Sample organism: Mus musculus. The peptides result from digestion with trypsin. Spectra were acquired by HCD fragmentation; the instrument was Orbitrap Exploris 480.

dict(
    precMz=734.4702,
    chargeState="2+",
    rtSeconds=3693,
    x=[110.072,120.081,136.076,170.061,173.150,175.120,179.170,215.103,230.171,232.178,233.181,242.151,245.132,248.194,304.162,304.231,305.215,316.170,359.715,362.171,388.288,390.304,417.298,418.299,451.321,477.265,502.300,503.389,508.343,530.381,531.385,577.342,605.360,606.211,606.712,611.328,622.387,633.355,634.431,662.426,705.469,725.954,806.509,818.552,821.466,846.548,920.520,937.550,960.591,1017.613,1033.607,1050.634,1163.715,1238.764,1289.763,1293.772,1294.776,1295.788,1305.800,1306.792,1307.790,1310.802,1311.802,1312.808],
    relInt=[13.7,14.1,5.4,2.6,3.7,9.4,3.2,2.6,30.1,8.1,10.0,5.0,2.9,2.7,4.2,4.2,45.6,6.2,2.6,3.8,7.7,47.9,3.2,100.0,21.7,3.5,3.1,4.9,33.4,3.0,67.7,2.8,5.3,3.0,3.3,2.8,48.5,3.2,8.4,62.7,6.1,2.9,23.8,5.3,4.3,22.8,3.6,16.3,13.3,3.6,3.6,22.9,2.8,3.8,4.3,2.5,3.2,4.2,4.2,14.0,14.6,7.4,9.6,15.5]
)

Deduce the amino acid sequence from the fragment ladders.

Since the precursor at m/z 734.4702 has charge 2+, its neutral mass is 1466.926 Da.

y series, C-terminal residue first, counted from water plus a proton (19.018):
y1 451.321: +432.303 = K(+304.21)
y2 508.343: +57.022 = G
y3 622.387: +114.044 = N
y5 806.509: +184.122 = a gap consistent with A + L/I
y6 937.550: +131.041 = M
y7 1050.634: +113.084 = L/I
Last y -> MH+ (whole peptide): 417.30 = L/I with the terminal +304.21

Start at 1.007 (a proton) and follow the b series from the N-terminus:
b1 418.299: +417.292 = L/I with the terminal +304.21
b2 531.385: +113.086 = L/I
b3 662.426: +131.041 = M
b5 846.548: +184.122 = a gap consistent with A + L/I
b6 960.591: +114.043 = N
b7 1017.613: +57.022 = G
End of the b ladder to MH+ - H2O: 432.31 = K(+304.21)

From these steps alone: (tmtpro)-LLM(184.122 Da)NGK(tmtpro). Each L may be isoleucine.

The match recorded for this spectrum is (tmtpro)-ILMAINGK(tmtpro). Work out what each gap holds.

Gap 184.122 -> AI (184.121)
The peptide's calculated mass is 1466.914 Da.

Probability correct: 0.99
Annotated peaks:
- 245.132: int. LM
- 305.215: tag ion
- 316.170: int. LMA
- 390.304: a1
- 418.299: b1
- 451.321: y1
- 503.389: a2
- 508.343: y2
- 531.385: b2
- 605.360: y3-17
- 622.387: y3
- 634.431: a3
- 662.426: b3
- 725.954: parent-17(2+)
- 806.509: y5
- 818.552: a5
- 846.548: b5
- 920.520: y6-17
- 937.550: y6
- 960.591: b6
- 1017.613: b7
- 1033.607: y7-17
- 1050.634: y7